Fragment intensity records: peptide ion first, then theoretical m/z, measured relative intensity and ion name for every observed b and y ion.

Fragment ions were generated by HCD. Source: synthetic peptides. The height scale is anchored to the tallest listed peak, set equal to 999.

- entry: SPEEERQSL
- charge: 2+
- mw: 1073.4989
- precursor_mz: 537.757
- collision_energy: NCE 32
890.421 : 999 y7
494.241 : 991 y8^2
761.379 : 773 y6
632.336 : 367 y5
185.092 : 344 b2
428.693 : 169 b7^2
503.294 : 153 y4
314.135 : 134 b3
987.474 : 94 y8
219.134 : 89 y2
856.380 : 73 b7
132.102 : 68 y1
472.209 : 58 b8^2
728.321 : 57 b6
443.177 : 43 b4
943.412 : 38 b8
572.220 : 11 b5
364.664 : 11 b6^2
347.193 : 10 y3
445.714 : 6 y7^2
//

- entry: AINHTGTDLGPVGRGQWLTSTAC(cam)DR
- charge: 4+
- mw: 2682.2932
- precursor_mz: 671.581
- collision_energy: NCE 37
810.341 : 999 y7
709.293 : 462 y6
852.418 : 438 y15^2
880.928 : 380 y16^2
880.945 : 380 b17^2
175.119 : 369 y1
521.214 : 290 y4
787.905 : 290 b16^2
622.261 : 250 y5
450.177 : 178 y3
436.230 : 176 b4
537.278 : 163 b5
980.480 : 159 b10
754.357 : 130 y13^2
803.891 : 98 y14^2
923.458 : 94 b9
405.691 : 86 b8^2
185.128 : 74 b2
937.471 : 54 y17^2
937.487 : 54 b18^2
1294.584 : 52 y11
299.171 : 49 b3
695.347 : 43 b7
594.299 : 38 b6
290.146 : 30 y2
//

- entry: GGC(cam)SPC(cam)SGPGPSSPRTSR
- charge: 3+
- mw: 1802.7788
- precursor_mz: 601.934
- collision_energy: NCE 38
721.844 : 999 y14^2
593.302 : 364 y12^2
673.318 : 339 y13^2
549.786 : 249 y11^2
521.275 : 200 y10^2
175.119 : 82 y1
362.113 : 51 b4
444.238 : 29 y8^2
472.749 : 27 y9^2
275.081 : 22 b3
363.199 : 18 y3
1185.597 : 16 y12
616.353 : 15 y5
//

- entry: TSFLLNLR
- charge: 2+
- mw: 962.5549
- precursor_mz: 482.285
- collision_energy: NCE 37
515.330 : 999 y4
628.414 : 783 y5
775.482 : 523 y6
402.246 : 319 y3
175.119 : 290 y1
189.087 : 257 b2
862.515 : 133 y7
288.203 : 94 y2
336.155 : 50 b3
314.711 : 7 y5^2
449.239 : 6 b4
388.245 : 2 y6^2
258.169 : 2 y4^2
//

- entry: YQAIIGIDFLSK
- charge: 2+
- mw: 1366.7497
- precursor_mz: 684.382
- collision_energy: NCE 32
292.129 : 999 b2
363.166 : 853 b3
1076.635 : 637 y10
892.514 : 615 y8
779.430 : 608 y7
1005.598 : 246 y9
476.250 : 202 b4
494.297 : 155 y4
609.324 : 154 y5
234.145 : 109 y2
147.113 : 91 y1
347.229 : 84 y3
722.408 : 74 y6
589.334 : 29 b5
759.440 : 14 b7
446.761 : 13 y8^2
//

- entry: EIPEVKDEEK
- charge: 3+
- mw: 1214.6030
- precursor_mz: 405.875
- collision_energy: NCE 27
487.245 : 999 y8^2
747.388 : 139 y6
405.198 : 101 y3
876.431 : 77 y7
276.155 : 69 y2
648.320 : 68 y5
147.113 : 62 y1
520.225 : 61 y4
374.198 : 54 y6^2
469.229 : 43 b4
438.719 : 42 y7^2
243.134 : 21 b2
324.664 : 13 y5^2
//

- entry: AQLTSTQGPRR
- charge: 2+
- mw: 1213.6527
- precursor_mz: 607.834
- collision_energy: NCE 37
200.103 : 999 b2
175.119 : 312 y1
508.286 : 170 y9^2
902.480 : 155 y8
313.187 : 151 b3
1015.564 : 132 y9
572.315 : 113 y10^2
801.433 : 110 y7
451.744 : 96 y8^2
1040.548 : 92 b10
485.294 : 69 y4
414.235 : 53 b4
401.220 : 47 y7^2
714.401 : 39 y6
357.704 : 33 y6^2
613.353 : 26 y5
428.273 : 23 y3
307.180 : 18 y5^2
602.314 : 14 b6
787.394 : 12 b8
501.267 : 11 b5
//

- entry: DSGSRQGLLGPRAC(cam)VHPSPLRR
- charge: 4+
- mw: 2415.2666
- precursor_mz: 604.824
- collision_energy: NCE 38
175.119 : 999 y1
363.224 : 903 y6^2
846.423 : 531 b16^2
541.357 : 289 y4
728.360 : 281 b14^2
777.894 : 280 b15^2
725.442 : 202 y6
271.182 : 186 y4^2
331.220 : 129 y2
628.389 : 112 y5
801.385 : 111 b8
638.692 : 101 y17^3
596.822 : 96 y10^2
688.301 : 84 b7
748.059 : 83 b21^3
914.469 : 67 b9
203.066 : 63 b2
625.980 : 54 b18^3
561.303 : 53 y9^2
612.826 : 44 b12^2
314.698 : 44 y5^2
503.221 : 38 b5
//

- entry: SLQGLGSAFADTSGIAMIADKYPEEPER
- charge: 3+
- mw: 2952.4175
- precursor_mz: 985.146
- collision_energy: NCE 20
1228.076 : 999 y23^2
1120.531 : 470 y20^2
1313.129 : 422 y25^2
1047.510 : 345 y8
1156.049 : 314 y21^2
1046.996 : 311 y19^2
1199.565 : 309 y22^2
499.287 : 245 b5
919.416 : 217 y7
386.203 : 192 b4
1011.478 : 134 y18^2
329.182 : 116 b3
1284.618 : 107 y24^2
201.123 : 93 b2
714.378 : 81 b8
756.352 : 71 y6
643.341 : 62 b7
1377.158 : 58 y26^2
953.964 : 54 y17^2
556.309 : 54 b6
861.446 : 43 b9
401.214 : 32 y3
1233.575 : 32 y10
932.484 : 27 b10
903.441 : 27 y16^2
859.925 : 25 y15^2
774.872 : 20 y13^2
739.353 : 16 y12^2
530.257 : 14 y4
1099.544 : 13 b22^2
175.119 : 13 y1
1548.736 : 12 y13
1162.537 : 11 y9
1346.659 : 10 y11
673.833 : 9 y11^2
1148.558 : 9 b12
524.259 : 9 y8^2
//

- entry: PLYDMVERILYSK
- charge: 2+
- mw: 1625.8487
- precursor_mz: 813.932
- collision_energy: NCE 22
234.145 : 999 y2
1230.655 : 983 b10
397.208 : 888 y3
489.234 : 834 b4
1393.718 : 672 b11
1138.629 : 576 y9
740.879 : 452 b12^2
708.863 : 416 y11^2
779.477 : 402 y6
697.363 : 380 b11^2
510.292 : 361 y4
615.831 : 238 b10^2
211.144 : 193 b2
147.113 : 179 y1
908.520 : 171 y7
848.386 : 167 b7
374.207 : 132 b3
620.275 : 121 b5
//